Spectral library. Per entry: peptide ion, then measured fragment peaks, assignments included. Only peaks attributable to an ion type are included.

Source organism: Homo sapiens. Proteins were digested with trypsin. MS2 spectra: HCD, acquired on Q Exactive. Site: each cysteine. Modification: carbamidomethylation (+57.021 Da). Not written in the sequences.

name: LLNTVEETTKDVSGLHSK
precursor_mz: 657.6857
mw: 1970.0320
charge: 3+
MZ: [147.112, 173.128, 188.103, 199.180, 201.123, 216.098, 227.175, 228.134, 234.144, 341.218, 371.203, 442.267, 541.311, 586.815, 628.342, 651.338, 652.009, 706.858, 715.858, 727.407, 756.378, 765.392, 806.909, 815.916, 842.437, 863.934, 864.431, 872.939, 920.479, 920.970, 921.475, 929.481, 970.534, 1071.574, 1172.631, 1301.669, 1430.718]
intensity: [3, 5, 3, 77, 4, 6, 32, 3, 4, 6, 6, 3, 3, 3, 10, 4, 4, 6, 20, 4, 5, 20, 4, 23, 9, 20, 31, 100, 3, 7, 9, 21, 4, 4, 5, 4, 5]
ann: ["y1+", "internal TV-CO", "internal NT-CO", "a2+", "internal TV", "internal NT", "b2+", "internal LN", "y2+", "b3+", "y3+", "b4+", "y5+", "y11++", "y6+", "y12++", "precursor-NH3+++", "b13-H2O++", "y13++", "y7+", "y14-H2O++", "y14++", "y15-H2O++", "y15++", "y8+", "y16-H2O++", "y16-NH3++", "y16++", "y17-H2O++", "y17-NH3++", "y17-NH3++ isotope", "y17++", "y9+", "y10+", "y11+", "y12+", "b13+"]
Estimated probability: 0.99

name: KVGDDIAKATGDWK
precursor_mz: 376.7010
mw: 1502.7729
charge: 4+
MZ: [129.102, 130.086, 147.113, 157.133, 159.091, 185.128, 200.139, 228.170, 271.176, 285.192, 316.165, 333.191, 345.140, 387.150, 400.218, 403.214, 429.727, 438.732, 448.218, 487.252, 495.276, 497.236, 498.220, 505.237, 515.246, 544.273, 606.288, 659.314, 677.324]
intensity: [100, 5, 10, 3, 7, 2, 12, 3, 3, 2, 4, 34, 2, 4, 9, 7, 4, 28, 3, 3, 2, 4, 3, 7, 51, 10, 10, 5, 36]
ann: ["y1-H2O+", "y1-NH3+", "y1+", "internal IA-CO", "imm W", "internal IA", "internal AK", "b2+", "internal AKA", "b3+", "y2-NH3+", "y2+", "internal ATGD", "internal VGDD", "b4+", "y7++", "y8-H2O++", "y8++", "y3+", "a5+", "y9++", "b5-H2O+", "b5-NH3+", "y4+", "b5+", "y10-NH3++", "y5+", "y6-H2O+", "y6+"]
Estimated probability: 0.99

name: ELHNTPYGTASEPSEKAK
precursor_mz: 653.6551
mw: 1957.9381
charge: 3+
MZ: [136.075, 147.113, 215.139, 217.082, 330.189, 346.245, 380.192, 385.706, 438.226, 442.230, 473.745, 498.232, 507.238, 533.751, 552.780, 562.315, 572.943, 573.279, 577.270, 595.279, 647.649, 659.371, 682.835, 770.403, 788.412, 855.398, 858.912, 875.446, 912.420, 946.484, 995.459, 1013.469, 1084.504, 1104.553, 1153.525]
intensity: [7, 6, 7, 6, 28, 5, 8, 7, 6, 8, 8, 21, 11, 12, 6, 8, 9, 11, 18, 18, 20, 100, 8, 6, 14, 10, 5, 51, 11, 20, 12, 8, 6, 11, 6]
ann: ["imm Y", "y1+", "a2+", "internal SE", "y6++", "y3+", "b3+", "y7-H2O++", "y8++", "internal PSEK", "y9++", "b9-H2O++", "b9++", "b10-H2O++", "y11++", "y5+", "y16+++", "y16+++ isotope", "b5-H2O+", "b5+", "precursor-H2O+++", "y6+", "y13++", "y7-H2O+", "y7+", "b7+", "y16++", "y8+", "b8+", "y9+", "b9-H2O+", "b9+", "b10+", "y11+", "b11-H2O+"]
Estimated probability: 0.99

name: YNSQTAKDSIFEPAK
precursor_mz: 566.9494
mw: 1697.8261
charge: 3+
MZ: [120.081, 129.102, 130.086, 136.076, 141.102, 147.113, 169.097, 202.083, 216.098, 218.149, 233.165, 249.123, 250.118, 261.087, 261.160, 277.119, 278.113, 296.160, 297.193, 315.202, 317.146, 365.144, 426.234, 444.245, 517.781, 553.300, 591.313, 603.821, 658.841, 659.336, 667.849, 702.358, 704.397, 711.365, 759.380, 759.875, 768.386, 791.427, 906.455, 978.417, 995.439, 1034.552, 1105.585, 1206.637]
intensity: [8, 16, 5, 100, 2, 9, 3, 2, 6, 5, 2, 2, 6, 10, 2, 3, 17, 2, 2, 43, 2, 4, 5, 6, 5, 3, 25, 12, 3, 4, 3, 8, 4, 46, 6, 13, 31, 8, 14, 3, 3, 6, 5, 7]
ann: ["imm F", "y1-H2O+", "y1-NH3+", "imm Y", "internal PA-CO", "y1+", "internal PA", "internal NS", "internal SQ", "y2+", "internal IF-CO", "internal FE-CO", "a2+", "b2-NH3+", "internal IF", "internal FE", "b2+", "y5++", "y3-H2O+", "y3+", "internal SQT", "b3+", "y4-H2O+", "y4+", "y9++", "y10++", "y5+", "y11++", "y12-H2O++", "y12-NH3++", "y12++", "y13-H2O++", "y6+", "y13++", "y14-H2O++", "y14-NH3++", "y14++", "y7+", "y8+", "b9-NH3+", "b9+", "y9+", "y10+", "y11+"]
Estimated probability: 0.99

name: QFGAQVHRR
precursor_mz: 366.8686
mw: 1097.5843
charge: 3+
MZ: [84.045, 101.071, 110.072, 112.087, 120.081, 175.119, 259.110, 348.206, 360.865, 383.726, 403.727, 412.236, 485.771]
intensity: [27, 16, 21, 8, 31, 31, 7, 11, 62, 7, 6, 100, 12]
ann: ["imm Q-NH3", "a1+", "imm H", "imm R-NH3", "imm F", "y1+", "b2-NH3+", "y5++", "precursor-H2O+++", "y6++", "y7-NH3++", "y7++", "y8++"]
Estimated probability: 0.98